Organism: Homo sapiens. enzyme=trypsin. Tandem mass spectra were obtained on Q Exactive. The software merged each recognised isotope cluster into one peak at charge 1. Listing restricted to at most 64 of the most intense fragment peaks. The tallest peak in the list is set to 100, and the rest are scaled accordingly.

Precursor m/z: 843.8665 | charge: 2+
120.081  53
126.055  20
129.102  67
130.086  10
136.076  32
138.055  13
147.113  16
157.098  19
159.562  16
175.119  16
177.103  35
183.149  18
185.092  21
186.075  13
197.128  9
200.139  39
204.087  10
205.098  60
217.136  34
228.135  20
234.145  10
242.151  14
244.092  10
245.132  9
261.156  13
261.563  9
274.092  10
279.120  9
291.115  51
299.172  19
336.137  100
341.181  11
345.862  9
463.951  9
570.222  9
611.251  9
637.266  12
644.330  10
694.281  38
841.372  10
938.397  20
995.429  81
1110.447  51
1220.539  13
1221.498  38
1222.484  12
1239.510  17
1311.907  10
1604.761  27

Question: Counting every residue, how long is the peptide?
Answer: Residue count: 15.

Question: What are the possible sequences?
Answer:
1) GFMIQDGPFGSC[Carbamidomethyl]ENK (prob. 0.99)

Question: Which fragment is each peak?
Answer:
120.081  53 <immonium F>
126.055  20 <n/a>
129.102  67 <y1-H2O+>
130.086  10 <y1-NH3+>
136.076  32 <n/a>
138.055  13 <n/a>
147.113  16 <y1+>
157.098  19 <n/a>
159.562  16 <n/a>
175.119  16 <n/a>
177.103  35 <a2+>
183.149  18 <n/a>
185.092  21 <n/a>
186.075  13 <n/a>
197.128  9 <n/a>
200.139  39 <n/a>
204.087  10 <n/a>
205.098  60 <b2+>
217.136  34 <internal MI-CO>
228.135  20 <n/a>
234.145  10 <n/a>
242.151  14 <internal IQ>
244.092  10 <internal QD>
245.132  9 <internal MI>
261.156  13 <y2+>
261.563  9 <n/a>
274.092  10 <n/a>
279.120  9 <n/a>
291.115  51 <n/a>
299.172  19 <n/a>
336.137  100 <b3+>
341.181  11 <n/a>
345.862  9 <n/a>
463.951  9 <n/a>
570.222  9 <n/a>
611.251  9 <y11-NH3++>
637.266  12 <y5+>
644.330  10 <n/a>
694.281  38 <y6+>
841.372  10 <n/a>
938.397  20 <y8+>
995.429  81 <y9+>
1110.447  51 <y10+>
1220.539  13 <n/a>
1221.498  38 <y11-NH3+>
1222.484  12 <n/a>
1239.510  17 <n/a>
1311.907  10 <n/a>
1604.761  27 <n/a>

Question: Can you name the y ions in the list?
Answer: y1, y2, y5, y6, y8, y9 and y10.

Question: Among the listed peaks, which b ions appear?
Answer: b2 and b3.

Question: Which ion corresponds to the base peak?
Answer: mz=336.137; ion=b3+; description=the first 3 residues (GFM), charge 1+